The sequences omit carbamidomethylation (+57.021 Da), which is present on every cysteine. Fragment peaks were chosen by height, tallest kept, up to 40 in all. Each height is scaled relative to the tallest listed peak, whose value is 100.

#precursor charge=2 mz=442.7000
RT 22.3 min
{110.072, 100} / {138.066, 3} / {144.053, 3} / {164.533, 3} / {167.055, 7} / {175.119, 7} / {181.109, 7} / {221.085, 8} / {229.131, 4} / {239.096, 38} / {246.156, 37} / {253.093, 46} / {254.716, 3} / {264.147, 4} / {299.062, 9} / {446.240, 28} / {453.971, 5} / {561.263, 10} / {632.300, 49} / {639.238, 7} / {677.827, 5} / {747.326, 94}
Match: HDADAEAR - highly likely, 90%
Monoisotopic mass: 883.3784 Da | Precursor error: +8.0 ppm | Intensity explained: 80% | Cleavages seen: 6 of 7 | Protein: CLIP-associating protein 2 (CLASP2, O75122) | Residues: 264-271 | Measured neutral mass: 883.385 Da
Peak labels:
{110.072, 100} "imm H" / {138.066, 3} "unassigned" / {144.053, 3} "unassigned" / {164.533, 3} "unassigned" / {167.055, 7} "unassigned" / {175.119, 7} "y(1)" / {181.109, 7} "unassigned" / {221.085, 8} "unassigned" / {229.131, 4} "y(2)-NH3" / {239.096, 38} "unassigned" / {246.156, 37} "y(2)" / {253.093, 46} "b(2)" / {254.716, 3} "unassigned" / {264.147, 4} "unassigned" / {299.062, 9} "unassigned" / {446.240, 28} "y(4)" / {453.971, 5} "unassigned" / {561.263, 10} "y(5)" / {632.300, 49} "y(6)" / {639.238, 7} "b(6)" / {677.827, 5} "unassigned" / {747.326, 94} "y(7)"

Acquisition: The sample originates from Homo sapiens. Fragmentation type: HCD.